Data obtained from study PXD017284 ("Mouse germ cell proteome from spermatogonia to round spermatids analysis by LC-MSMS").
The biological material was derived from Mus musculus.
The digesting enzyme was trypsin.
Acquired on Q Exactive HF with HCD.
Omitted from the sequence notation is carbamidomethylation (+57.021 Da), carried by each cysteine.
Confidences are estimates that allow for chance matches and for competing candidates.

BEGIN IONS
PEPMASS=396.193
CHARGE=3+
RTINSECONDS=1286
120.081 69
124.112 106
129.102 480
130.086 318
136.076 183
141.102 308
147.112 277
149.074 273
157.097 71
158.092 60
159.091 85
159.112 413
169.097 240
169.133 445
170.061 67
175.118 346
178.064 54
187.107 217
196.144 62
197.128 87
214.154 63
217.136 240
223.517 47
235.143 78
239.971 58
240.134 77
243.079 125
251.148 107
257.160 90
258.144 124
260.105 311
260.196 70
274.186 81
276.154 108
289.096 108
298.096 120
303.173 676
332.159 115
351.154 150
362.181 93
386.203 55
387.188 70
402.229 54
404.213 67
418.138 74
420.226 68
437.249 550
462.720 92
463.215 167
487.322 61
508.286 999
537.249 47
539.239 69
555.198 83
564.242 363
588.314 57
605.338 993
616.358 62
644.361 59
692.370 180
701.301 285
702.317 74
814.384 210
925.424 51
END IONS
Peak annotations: 147.112 is y1; 276.154 is y2; 404.213 is y3; 564.242 is y4; 701.301 is y5; 351.154 is y5^2; 814.384 is y6; 537.249 is y8^2; 129.102 is y1-18; 130.086 is y1-17; 258.144 is y2-18; 386.203 is y3-18; 387.188 is y3-17; 925.424 is y7-17; 462.720 is y7-18^2; 463.215 is y7-17^2; 217.136 is a2; 418.138 is internal CQE; 539.239 is internal QLHC; 555.198 is internal HCQE
Top candidate: IMQLHCQEK
Assignment confidence: confident
Mods: only the fixed ones; Formula: C49H83N15O15S2; Cleavages seen: 7 of 8; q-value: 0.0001